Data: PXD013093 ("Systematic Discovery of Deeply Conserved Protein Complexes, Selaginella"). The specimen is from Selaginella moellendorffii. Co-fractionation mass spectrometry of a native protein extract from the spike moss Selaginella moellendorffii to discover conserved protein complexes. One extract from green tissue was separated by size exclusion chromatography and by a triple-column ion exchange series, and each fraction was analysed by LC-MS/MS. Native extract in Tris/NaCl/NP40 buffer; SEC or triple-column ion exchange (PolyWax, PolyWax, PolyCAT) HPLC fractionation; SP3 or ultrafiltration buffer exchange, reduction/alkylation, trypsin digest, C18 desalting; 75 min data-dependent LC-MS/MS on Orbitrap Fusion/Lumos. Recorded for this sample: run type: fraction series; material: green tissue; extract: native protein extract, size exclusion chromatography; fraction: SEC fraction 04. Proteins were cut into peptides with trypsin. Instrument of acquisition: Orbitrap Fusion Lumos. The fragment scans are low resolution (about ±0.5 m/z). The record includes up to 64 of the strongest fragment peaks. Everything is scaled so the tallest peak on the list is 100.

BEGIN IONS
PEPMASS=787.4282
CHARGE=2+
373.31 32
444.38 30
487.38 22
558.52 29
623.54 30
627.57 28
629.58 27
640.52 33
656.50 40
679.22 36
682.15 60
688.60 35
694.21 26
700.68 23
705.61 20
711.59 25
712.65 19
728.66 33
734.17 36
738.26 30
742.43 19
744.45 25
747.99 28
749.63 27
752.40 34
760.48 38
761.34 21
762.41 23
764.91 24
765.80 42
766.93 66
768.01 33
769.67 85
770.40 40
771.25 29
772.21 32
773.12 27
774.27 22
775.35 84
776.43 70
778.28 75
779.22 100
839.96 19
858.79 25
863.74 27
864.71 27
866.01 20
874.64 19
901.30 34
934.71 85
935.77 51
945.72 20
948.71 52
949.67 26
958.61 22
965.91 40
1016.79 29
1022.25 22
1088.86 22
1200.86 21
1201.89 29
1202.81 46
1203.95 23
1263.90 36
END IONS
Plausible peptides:
1. AAAAAANVAYAAALQAR (confident)
Mods: none
Formula: C68H112N22O21
Precursor error: +2.9 ppm
Backbone bonds with an ion: 4 of 16
Source protein: Agenet domain-containing protein (SELMODRAFT_415212, D8RVD7)
Species: Selaginella moellendorffii
Neutral mass: 1572.842 Da
Assignments:
  779.22 precursor-NH3++
  934.71 y9
  778.28 precursor-H2O++
  935.77 y9 iso1
  640.52 b8
  558.52 y5
  629.58 y6
  694.21 b9-NH3
  487.38 y4